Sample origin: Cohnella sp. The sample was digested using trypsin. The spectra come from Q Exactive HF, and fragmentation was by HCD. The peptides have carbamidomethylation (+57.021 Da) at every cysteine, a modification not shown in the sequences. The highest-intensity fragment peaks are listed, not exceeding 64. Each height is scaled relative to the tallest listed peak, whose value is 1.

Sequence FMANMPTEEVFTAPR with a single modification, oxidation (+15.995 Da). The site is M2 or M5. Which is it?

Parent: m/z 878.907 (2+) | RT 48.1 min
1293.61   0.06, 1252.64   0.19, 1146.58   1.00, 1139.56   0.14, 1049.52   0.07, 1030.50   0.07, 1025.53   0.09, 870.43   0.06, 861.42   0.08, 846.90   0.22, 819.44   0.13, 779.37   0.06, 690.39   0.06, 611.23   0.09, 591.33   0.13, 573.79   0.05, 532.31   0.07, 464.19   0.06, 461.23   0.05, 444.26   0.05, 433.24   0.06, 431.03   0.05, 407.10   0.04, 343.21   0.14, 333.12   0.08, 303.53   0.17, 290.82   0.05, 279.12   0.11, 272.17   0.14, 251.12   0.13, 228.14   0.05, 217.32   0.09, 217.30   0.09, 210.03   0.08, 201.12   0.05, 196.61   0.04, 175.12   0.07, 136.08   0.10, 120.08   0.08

Assigned site M5: FMANM[+15.9949]PTEEVFTAPR. Localization to M5 is in line with b2+ at 279.12, b4+ at 464.19 and y11+ at 1293.61; localization to M2 is not.

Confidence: high
Assigned peaks: y10+ at 1146.58 | prec-CH4SO++ at 846.90 | y3+ at 343.21 | y2+ at 272.17 | y5+ at 591.33 | a2+ at 251.12 | y7+ at 819.44 | b2+ at 279.12 | b5+ at 611.23 | imm F at 120.08 | internal ANM[+15.9949] at 333.12 | y9+ at 1049.52 | y1+ at 175.12 | b4+ at 464.19 | y6+ at 690.39 | y11+ at 1293.61 | y4+ at 444.26 | y10++ at 573.79